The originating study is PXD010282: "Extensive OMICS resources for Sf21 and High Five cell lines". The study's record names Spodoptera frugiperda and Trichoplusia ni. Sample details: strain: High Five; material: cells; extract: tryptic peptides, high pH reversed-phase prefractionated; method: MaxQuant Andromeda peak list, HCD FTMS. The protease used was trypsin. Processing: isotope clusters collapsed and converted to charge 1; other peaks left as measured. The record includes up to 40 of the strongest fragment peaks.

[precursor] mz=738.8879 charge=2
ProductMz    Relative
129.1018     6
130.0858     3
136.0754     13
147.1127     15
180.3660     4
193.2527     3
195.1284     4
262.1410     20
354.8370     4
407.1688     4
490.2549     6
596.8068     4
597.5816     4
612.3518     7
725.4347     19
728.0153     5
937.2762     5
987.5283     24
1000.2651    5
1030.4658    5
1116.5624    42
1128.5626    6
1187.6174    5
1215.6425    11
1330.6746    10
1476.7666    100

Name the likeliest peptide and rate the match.
RADAVVLFDEVDK
Match confidence: secure
Not ruled out: -

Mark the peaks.
147.1127 y1, 262.1410 y2, 490.2549 y4, 612.3518 b6, 725.4347 b7, 987.5283 b9, 1116.5624 b10, 1215.6425 b11, 1330.6746 b12, 129.1018 y1-H2O, 130.0858 y1-NH3

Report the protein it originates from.
Caseinolytic peptidase B protein homolog isoform X1 (LOC118263359, A0A2H1WSK3, Spodoptera frugiperda), residues 372 to 384.